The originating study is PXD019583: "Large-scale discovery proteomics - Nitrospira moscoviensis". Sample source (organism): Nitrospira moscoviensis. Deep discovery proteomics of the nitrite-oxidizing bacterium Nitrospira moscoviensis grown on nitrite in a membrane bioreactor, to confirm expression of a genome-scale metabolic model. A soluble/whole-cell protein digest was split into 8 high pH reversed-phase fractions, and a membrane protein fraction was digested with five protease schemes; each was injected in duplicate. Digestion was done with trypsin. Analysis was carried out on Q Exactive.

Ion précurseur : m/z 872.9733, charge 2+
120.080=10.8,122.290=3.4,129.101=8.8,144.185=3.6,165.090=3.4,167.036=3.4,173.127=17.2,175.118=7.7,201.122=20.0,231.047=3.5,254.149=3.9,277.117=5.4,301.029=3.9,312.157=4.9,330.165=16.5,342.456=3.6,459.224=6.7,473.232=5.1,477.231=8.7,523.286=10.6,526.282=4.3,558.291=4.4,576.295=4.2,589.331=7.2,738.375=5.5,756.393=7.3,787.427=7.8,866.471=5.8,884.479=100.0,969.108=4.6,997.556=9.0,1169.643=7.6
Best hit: SLEFVATLPPTVQSQK (99%)
Precursor mass error: -5.0 ppm
Matched intensity: 82%
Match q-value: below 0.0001
Protein: Peptidase C14 caspase domain-containing protein (NITMOv2_3684, A0A0K2GGK9)
Position in protein: 314-329
Species: Nitrospira moscoviensis
Precursor neutral mass: 1743.932 Da
Explained peaks:
* 120.08 = F immonium
* 129.10 = y1-H2O
* 173.13 = a2
* 201.12 = b2
* 277.12 = int(EF)
* 312.16 = b3-H2O
* 330.17 = b3
* 459.22 = b4-H2O
* 473.23 = y4-NH3
* 477.23 = b4
* 523.29 = int(PPTVQ)
* 558.29 = b5-H2O
* 576.30 = b5
* 589.33 = y5
* 787.43 = y7
* 866.47 = y8-H2O
* 884.48 = y8
* 997.56 = y9
* 1169.64 = y11